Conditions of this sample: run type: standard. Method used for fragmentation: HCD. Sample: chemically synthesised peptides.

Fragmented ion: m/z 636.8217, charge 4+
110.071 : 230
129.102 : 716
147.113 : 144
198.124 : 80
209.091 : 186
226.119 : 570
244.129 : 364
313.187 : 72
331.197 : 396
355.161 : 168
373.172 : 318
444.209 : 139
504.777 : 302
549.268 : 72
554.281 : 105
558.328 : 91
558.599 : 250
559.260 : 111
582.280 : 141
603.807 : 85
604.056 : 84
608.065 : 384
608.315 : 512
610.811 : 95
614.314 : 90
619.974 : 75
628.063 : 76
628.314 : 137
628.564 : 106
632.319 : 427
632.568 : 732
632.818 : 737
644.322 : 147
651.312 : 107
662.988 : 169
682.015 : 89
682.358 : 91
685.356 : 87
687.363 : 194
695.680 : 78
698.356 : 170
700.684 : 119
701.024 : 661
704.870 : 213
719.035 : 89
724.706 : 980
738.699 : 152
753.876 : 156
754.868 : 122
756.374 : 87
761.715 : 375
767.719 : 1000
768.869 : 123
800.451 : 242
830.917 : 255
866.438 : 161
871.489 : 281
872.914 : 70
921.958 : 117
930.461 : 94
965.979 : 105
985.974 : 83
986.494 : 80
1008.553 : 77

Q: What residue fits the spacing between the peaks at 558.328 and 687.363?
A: The step is 129.035; glutamate (E) has residue mass 129.043 and matches it.

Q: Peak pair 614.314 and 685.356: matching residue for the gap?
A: The spacing comes out at 71.042. That corresponds to alanine (A), residue mass 71.037.

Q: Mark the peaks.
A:
| m/z | ion |
|---|---|
| 147.113 | y(1)+ |
| 331.197 | y(3)+ |
| 558.328 | y(5)+ |
| 687.363 | y(6)+ |
| 800.451 | y(7)+ |
| 871.489 | y(8)+ |
| 1008.553 | y(9)+ |
| 504.777 | y(9)++ |
| 698.356 | y(13)++ |
| 830.917 | y(15)++ |
| 554.281 | y(15)+++ |
| 866.438 | y(16)++ |
| 930.461 | y(17)++ |
| 965.979 | y(18)++ |
| 644.322 | y(18)+++ |
| 682.015 | y(19)+++ |
| 701.024 | y(20)+++ |
| 724.706 | y(21)+++ |
| 767.719 | y(22)+++ |
| 608.065 | y(23)++++ |
| 244.129 | b(2)+ |
| 373.172 | b(3)+ |
| 444.209 | b(4)+ |
| 614.314 | b(6)+ |
| 685.356 | b(7)+ |
| 603.807 | b(12)++ |
| 768.869 | b(15)++ |
| 558.599 | b(16)+++ |
| 872.914 | b(17)++ |
| 582.280 | b(17)+++ |
| 619.974 | b(18)+++ |
| 662.988 | b(19)+++ |
| 700.684 | b(20)+++ |
| 738.699 | b(21)+++ |
| 129.102 | y(1)-H2O+ |
| 313.187 | y(3)-H2O+ |
| 753.876 | y(14)-NH3++ |
| 921.958 | y(17)-NH3++ |
| 226.119 | b(2)-H2O+ |
| 355.161 | b(3)-H2O+ |
| 632.319 | prec-H2O++++ |
| 632.568 | prec-NH3++++ |
| 110.071 | immonium H |
| 608.315 | y(23)++++ M+1 |
| 632.818 | prec-NH3++++ M+1 |

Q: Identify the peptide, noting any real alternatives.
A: DKEAGLAQAHQGC(cam)GIHAIELNPSK
Confidence: almost certain
Other candidates: -